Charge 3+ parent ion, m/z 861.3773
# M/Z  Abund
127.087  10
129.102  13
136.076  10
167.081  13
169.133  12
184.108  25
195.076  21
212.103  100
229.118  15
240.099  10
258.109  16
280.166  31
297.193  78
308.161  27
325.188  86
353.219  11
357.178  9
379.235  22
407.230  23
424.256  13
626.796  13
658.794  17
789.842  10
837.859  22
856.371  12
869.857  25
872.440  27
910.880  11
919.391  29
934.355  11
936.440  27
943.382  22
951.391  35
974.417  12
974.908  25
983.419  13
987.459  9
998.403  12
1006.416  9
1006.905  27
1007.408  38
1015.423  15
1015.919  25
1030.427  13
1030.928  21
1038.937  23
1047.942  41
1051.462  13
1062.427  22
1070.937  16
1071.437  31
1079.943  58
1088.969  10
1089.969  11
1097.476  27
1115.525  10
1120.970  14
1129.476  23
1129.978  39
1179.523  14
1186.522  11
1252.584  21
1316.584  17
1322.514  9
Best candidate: [Delta:H(2)C(2)]-QGLVEQYC[Carbamidomethyl]FDHQDGRWEM[Oxidation]NK, probability 75%; [Delta:H(2)C(2)]-QGLVEQYC[Carbamidomethyl]FDHQDGRW[Oxidation]EMNK, probability 10%
The site of the modification is ambiguous.
Labelled peaks (best match):
127.087	a1
129.102	y1-H2O
136.076	Imm-Y
184.108	a2
195.076	b2-NH3
212.103	b2
229.118	int(VE)
240.099	int(EQ-H2O)
258.109	int(EQ)
297.193	a3
308.161	b3-NH3
325.188	b3
357.178	int(VEQ)
407.230	b4-NH3
424.256	b4
626.796	y10-CH4SO++
658.794	y10++
789.842	y12++
837.859	y13-CH4SO++
869.857	y13++
872.440	y7-CH4SO
919.391	y14-CH4SO++
936.440	y7
951.391	y14++
983.419	y15-CH4SO++
1006.416	y15-H2O++
1006.905	y15-NH3++
1007.408	y15-NH3++ isotope
1015.423	y15++
1015.919	y15++ isotope
1047.942	y16-CH4SO++
1051.462	y8
1070.937	y16-H2O++
1071.437	y16-NH3++
1079.943	y16++
1097.476	y17-CH4SO++
1115.525	y9-CH4SO
1120.970	y17-NH3++
1129.476	y17++
1129.978	y17++ isotope
1179.523	y9
1252.584	y10-CH4SO
1316.584	y10

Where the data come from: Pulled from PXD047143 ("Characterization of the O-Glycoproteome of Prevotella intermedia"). In terms of species, the sample is from Prevotella intermedia ATCC 25611 = DSM 20706. Conditions of this sample: strain: ATCC 25611. Proteins were proteolysed with trypsin. Instrument for these spectra: Orbitrap Fusion Lumos.